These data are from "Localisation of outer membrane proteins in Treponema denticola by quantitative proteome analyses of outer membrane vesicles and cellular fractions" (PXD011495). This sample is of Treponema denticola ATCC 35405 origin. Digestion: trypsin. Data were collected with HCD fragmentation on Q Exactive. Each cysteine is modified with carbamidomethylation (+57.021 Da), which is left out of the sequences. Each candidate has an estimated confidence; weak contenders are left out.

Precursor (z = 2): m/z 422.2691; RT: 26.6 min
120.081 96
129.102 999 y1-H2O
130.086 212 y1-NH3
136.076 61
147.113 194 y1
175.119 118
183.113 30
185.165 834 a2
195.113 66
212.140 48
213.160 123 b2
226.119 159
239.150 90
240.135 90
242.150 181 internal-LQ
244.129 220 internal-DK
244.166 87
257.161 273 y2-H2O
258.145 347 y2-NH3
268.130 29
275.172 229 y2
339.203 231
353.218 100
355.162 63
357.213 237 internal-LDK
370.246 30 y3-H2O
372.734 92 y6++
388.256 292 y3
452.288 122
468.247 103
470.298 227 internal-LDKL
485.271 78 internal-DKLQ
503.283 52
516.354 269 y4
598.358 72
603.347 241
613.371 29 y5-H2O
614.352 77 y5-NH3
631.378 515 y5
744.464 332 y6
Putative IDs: {"VLDKLQK": "very strong, 99%"}
Mods: none | Calculated mass: 842.5226 Da | Error: +1.3 ppm | Bond coverage: 6 of 6 | Species: Treponema denticola | Stretches of unproven order: none